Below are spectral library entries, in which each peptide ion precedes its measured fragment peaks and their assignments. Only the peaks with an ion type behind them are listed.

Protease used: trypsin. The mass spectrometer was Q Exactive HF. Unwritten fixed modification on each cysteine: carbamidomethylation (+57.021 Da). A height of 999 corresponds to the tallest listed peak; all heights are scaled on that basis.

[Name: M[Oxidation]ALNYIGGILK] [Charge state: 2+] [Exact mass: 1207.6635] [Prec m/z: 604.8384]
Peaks
(155.080 186)(b2-CH4SO)  (191.084 999)(a2)  (200.139 32)(int. LN-CO)  (219.079 923)(b2)  (228.133 375)(int. LN)  (242.185 43)(y2-H2O)
(250.118 83)(int. NY-CO)  (260.196 365)(y2)  (268.164 335)(b3-CH4SO)  (278.113 102)(int. NY)  (314.153 76)(b3-H2O)  (332.162 575)(b3)
(341.217 159)(int. IGGI)  (373.279 43)(y3)  (391.196 230)(int. LNY)  (430.300 214)(y4)  (446.207 80)(b4)  (487.322 715)(y5)
(504.278 71)(int. LNYI)  (545.269 32)(b5-CH4SO)  (572.840 37)(precursor-CH4SO++)  (581.275 32)(a5)  (600.405 506)(y6)  (609.265 70)(b5)
(763.466 386)(y7)  (860.487 133)(y8-NH3)  (877.510 770)(y8)  (990.595 374)(y9)  (1061.640 109)(y10)
Probability correct: 99%

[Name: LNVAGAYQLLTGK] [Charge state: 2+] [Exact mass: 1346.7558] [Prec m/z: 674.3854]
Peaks
(171.113 22)(int. VA)  (186.123 104)(y2-H2O)  (200.139 50)(a2)  (204.134 39)(y2)  (211.107 151)(b2-NH3)  (214.119 36)(int. NV)
(228.133 999)(b2)  (285.154 37)(int. NVA)  (292.128 88)(int. YQ)  (305.181 131)(y3)  (327.202 226)(b3)  (363.166 35)(int. AYQ)
(405.212 46)(int. YQL)  (418.265 52)(y4)  (531.349 98)(y5)  (822.472 102)(y7)  (950.529 325)(y9)  (1021.559 262)(y10)
(1120.629 125)(y11)
Probability correct: 99%

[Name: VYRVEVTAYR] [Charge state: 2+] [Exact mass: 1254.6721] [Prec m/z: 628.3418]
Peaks
(158.092 307)(y1-NH3)  (175.118 999)(y1)  (201.124 28)(int. VT)  (207.112 56)(int. AY-CO)  (229.117 43)(int. VE)  (235.107 55)(int. AY)
(235.143 555)(a2)  (263.139 305)(b2)  (321.154 442)(y2-NH3)  (324.178 36)(b5++)  (328.183 33)(int. VEV)  (338.180 65)(y2)
(392.193 66)(y3-NH3)  (402.210 289)(b3-NH3)  (409.219 129)(y3)  (419.237 298)(b3)  (488.765 159)(y8-NH3++)  (497.275 176)(y8++)
(510.267 201)(y4)  (570.293 125)(y9-NH3++)  (578.806 58)(y9++)  (609.335 489)(y5)  (619.341 294)(precursor-H2O++)  (647.348 327)(b5)
(738.377 618)(y6)  (746.416 159)(b6)  (829.452 126)(b7-H2O)  (837.444 792)(y7)  (847.464 258)(b7)  (890.502 295)(a8)
(918.502 628)(b8)  (976.515 461)(y8-NH3)  (1081.563 303)(b9)  (1139.575 212)(y9-NH3)
Probability correct: 99%

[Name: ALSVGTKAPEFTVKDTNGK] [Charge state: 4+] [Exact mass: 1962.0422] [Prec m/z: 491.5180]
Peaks
(157.096 62)(int. VG)  (157.133 999)(a2)  (173.128 199)(int. LS-CO)  (183.111 36)(int. LS-H2O)  (185.128 312)(b2)  (187.107 193)(y2-NH3)
(199.107 172)(int. PE-CO)  (201.123 50)(int. LS)  (204.134 135)(y2)  (227.101 134)(int. PE)  (244.127 64)(int. KD)  (254.148 59)(b3-H2O)
(258.144 36)(int. VGT)  (301.151 57)(y3-NH3)  (358.207 255)(int. GTKA)  (402.202 54)(y4-NH3)  (419.224 176)(y4)  (475.217 47)(int. PEFT)
(505.268 139)(y9++)  (534.251 328)(y5)  (618.316 225)(y11++)  (645.320 47)(y6-NH3)  (653.833 134)(y12++)  (662.344 405)(y6)
(761.410 147)(y7)  (796.914 53)(y15++)  (862.456 116)(y8)  (1009.528 138)(y9)  (1217.602 59)(y11-H2O)  (1235.625 294)(y11)
Probability correct: 99%